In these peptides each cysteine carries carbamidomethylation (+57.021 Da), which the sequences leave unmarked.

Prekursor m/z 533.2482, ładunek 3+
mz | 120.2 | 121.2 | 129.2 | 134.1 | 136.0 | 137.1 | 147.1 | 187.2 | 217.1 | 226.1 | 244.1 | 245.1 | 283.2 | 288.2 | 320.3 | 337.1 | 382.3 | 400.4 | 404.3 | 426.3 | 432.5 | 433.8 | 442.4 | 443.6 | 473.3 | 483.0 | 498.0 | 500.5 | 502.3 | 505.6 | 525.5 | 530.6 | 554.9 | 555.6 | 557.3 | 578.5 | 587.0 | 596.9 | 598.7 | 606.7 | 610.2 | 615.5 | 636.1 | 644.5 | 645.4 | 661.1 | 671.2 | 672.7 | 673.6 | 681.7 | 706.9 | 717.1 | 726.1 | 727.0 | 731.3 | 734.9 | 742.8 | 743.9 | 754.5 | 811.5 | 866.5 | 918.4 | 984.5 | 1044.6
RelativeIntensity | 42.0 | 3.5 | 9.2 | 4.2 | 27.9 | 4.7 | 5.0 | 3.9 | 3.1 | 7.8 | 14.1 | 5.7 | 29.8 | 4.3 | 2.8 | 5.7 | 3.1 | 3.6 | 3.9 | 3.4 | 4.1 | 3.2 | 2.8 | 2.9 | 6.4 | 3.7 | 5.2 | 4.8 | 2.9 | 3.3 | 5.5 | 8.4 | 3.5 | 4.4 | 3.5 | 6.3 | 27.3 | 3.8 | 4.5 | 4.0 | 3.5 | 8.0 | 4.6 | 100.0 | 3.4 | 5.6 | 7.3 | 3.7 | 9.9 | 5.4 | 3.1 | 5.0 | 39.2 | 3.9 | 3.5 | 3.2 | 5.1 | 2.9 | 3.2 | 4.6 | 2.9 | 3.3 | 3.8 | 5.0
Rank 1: FYDLDRDPATCPK, 99%
Modified residues: only the fixed ones
Molecular formula: C70H104N18O23S
Calculated mass: 1596.7242 Da
Error: -0.9 ppm
Intensity explained: 61%
Bond coverage: 8 of 12
Observed mass: 1596.723 Da
Interpreted peaks: [(147.1, "y1"), (244.1, "y2"), (404.3, "y3"), (673.6, "y6"), (337.1, "y6^2"), (530.6, "y9^2"), (587.0, "y10^2"), (644.5, "y11^2"), (726.1, "y12^2"), (129.2, "y1-H2O"), (226.1, "y2-H2O"), (283.2, "a2"), (120.2, "imm(F)"), (136.0, "imm(Y)")]

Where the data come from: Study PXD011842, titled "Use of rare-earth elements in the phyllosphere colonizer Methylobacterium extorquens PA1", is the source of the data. Organism(s): Methylorubrum extorquens PA1. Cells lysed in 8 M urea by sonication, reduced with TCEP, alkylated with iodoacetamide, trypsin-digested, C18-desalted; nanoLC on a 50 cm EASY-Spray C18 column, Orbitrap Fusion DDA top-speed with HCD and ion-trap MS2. Experimental condition: strain: PA1; material: bacterial cells. The protease used was trypsin. Spectra from Orbitrap Fusion, fragmentation method HCD. MS2 resolution: low (0.5 m/z tolerance).